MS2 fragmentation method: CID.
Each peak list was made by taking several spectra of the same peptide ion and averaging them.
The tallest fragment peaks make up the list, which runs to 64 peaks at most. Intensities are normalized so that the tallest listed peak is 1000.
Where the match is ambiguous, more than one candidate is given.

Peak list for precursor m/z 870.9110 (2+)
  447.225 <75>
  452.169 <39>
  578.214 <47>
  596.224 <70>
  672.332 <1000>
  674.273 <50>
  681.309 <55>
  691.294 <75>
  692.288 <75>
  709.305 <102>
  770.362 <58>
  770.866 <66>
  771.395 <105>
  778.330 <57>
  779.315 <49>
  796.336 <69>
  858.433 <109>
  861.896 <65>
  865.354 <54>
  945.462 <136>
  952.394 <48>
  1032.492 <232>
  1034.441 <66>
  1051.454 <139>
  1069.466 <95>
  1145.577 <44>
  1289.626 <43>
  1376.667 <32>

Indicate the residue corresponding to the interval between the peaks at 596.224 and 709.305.
The distance between the peaks is 113.081, which fits the residue mass of leucine or isoleucine (L/I), 113.084.

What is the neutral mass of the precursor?
Neutral mass: 1739.807 Da; formula: (m/z − 1.00728) × 2.

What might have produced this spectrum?
SNYSGSLSSSVPGAGGSAR
Est. probability: 99%
Lower-ranked matches: none

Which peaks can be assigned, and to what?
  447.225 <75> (y5)
  452.169 <39> (b4)
  578.214 <47> (b6-18)
  596.224 <70> (b6)
  672.332 <1000> (y8)
  674.273 <50> (?)
  681.309 <55> (a7)
  691.294 <75> (b7-18)
  692.288 <75> (?)
  709.305 <102> (b7)
  770.362 <58> (y17^2)
  770.866 <66> (y17^2 iso1)
  771.395 <105> (y9)
  778.330 <57> (b8-18)
  779.315 <49> (b8-17)
  796.336 <69> (b8)
  858.433 <109> (y10)
  861.896 <65> (parent-18^2)
  865.354 <54> (b9-18)
  945.462 <136> (y11)
  952.394 <48> (b10-18)
  1032.492 <232> (y12)
  1034.441 <66> (?)
  1051.454 <139> (b11-18)
  1069.466 <95> (b11)
  1145.577 <44> (y13)
  1289.626 <43> (y15)
  1376.667 <32> (y16)

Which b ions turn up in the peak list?
b4, b6, b7, b8 and b11.

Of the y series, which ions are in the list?
y5, y8, y9, y10, y11, y12, y13, y15, y16 and y17.